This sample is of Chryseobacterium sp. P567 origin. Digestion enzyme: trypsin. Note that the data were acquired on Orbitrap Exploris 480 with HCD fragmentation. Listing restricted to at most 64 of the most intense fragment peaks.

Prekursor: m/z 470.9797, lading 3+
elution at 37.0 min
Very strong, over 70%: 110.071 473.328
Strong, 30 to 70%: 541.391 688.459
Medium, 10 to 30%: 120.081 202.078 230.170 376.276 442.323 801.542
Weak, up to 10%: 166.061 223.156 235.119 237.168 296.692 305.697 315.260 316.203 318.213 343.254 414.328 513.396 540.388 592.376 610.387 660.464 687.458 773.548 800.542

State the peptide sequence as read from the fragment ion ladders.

The neutral mass calculated from the precursor m/z 470.9797 and charge 3+ is 1409.917 Da.

y series read C-terminus first; origin at water plus a proton (19.018):
y1 376.276: +357.258 = K(+229.16)
y2 473.328: +97.052 = P
y3 610.387: +137.059 = H
Beyond the last y ion, up to the whole peptide (MH+): 800.54 = a gap that this step does not resolve

b ions read from the N-terminal end; the starting point is a proton (1.007):
b1 343.254: +342.247 = L/I with the terminal +229.16
b2 442.323: +99.069 = V
b3 541.391: +99.068 = V
b4 688.459: +147.068 = F
b5 801.542: +113.083 = L/I
Remaining mass between the last b ion and MH+ - H2O: 591.37 = a gap that this step does not resolve

The match is (tmt)-LVVFLHPK(tmt) (calculated mass 1409.916 Da). The masses do not tell L from I, so that choice is not read from the ladders.

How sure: 0.99
Assigned peaks:
* 376.276 = y1
* 473.328 = y2
* 237.168 = y2++
* 610.387 = y3
* 305.697 = y3++
* 343.254 = b1
* 442.323 = b2
* 541.391 = b3
* 688.459 = b4
* 801.542 = b5
* 592.376 = y3-H2O
* 315.260 = a1
* 414.328 = a2
* 513.396 = a3
* 660.464 = a4
* 773.548 = a5
* 235.119 = internal HP
* 110.071 = immonium H
* 120.081 = immonium F
* 230.170 = whole tag